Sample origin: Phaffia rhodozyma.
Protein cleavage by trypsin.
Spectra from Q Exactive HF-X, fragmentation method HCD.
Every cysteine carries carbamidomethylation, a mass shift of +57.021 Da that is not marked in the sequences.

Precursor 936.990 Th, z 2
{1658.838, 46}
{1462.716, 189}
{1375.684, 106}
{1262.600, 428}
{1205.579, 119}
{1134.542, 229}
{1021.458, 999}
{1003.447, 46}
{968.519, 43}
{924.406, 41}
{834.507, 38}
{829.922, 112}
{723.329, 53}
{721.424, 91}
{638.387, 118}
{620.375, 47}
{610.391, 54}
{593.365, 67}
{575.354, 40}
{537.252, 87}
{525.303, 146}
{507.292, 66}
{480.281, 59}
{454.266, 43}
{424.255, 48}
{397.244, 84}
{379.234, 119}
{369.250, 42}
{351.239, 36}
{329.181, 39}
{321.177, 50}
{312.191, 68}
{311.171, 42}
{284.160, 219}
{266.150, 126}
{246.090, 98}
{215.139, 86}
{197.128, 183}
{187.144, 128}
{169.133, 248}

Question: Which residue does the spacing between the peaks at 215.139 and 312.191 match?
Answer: Taking the difference yields 97.052, in agreement with proline (P), residue mass 97.053.

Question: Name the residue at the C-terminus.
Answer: Lysine [K].

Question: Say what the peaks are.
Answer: 321.177 = y(3) +SSK | 537.252 = y(5) +SE | 723.329 = y(6) +W | 924.406 = y(8) +SN | 1021.458 = y(9) +P | 1134.542 = y(10) +L | 1205.579 = y(11) +A | 1262.600 = y(12) +G | 1375.684 = y(13) +L | 1462.716 = y(14) +S | 1658.838 = y(16) +PV | 829.922 = y(16)++ | 215.139 = b(2) +TL | 312.191 = b(3) +P | 1003.447 = y(9)-H2O | 197.128 = b(2)-H2O | 480.281 = b(5)-H2O | 593.365 = b(6)-H2O | 721.424 = b(8)-H2O | 834.507 = b(9)-H2O | 187.144 = a(2) | 266.150 = int(PVS-H2O) | 284.160 = int(PVS) | 329.181 = int(SLGA) | 397.244 = int(LPVS) | 454.266 = int(PVSLG) | 525.303 = int(PVSLGA)

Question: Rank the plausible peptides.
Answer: TLPVSLGALPSNWSESSK
P(correct): 0.99

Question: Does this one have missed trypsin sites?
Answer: None were missed.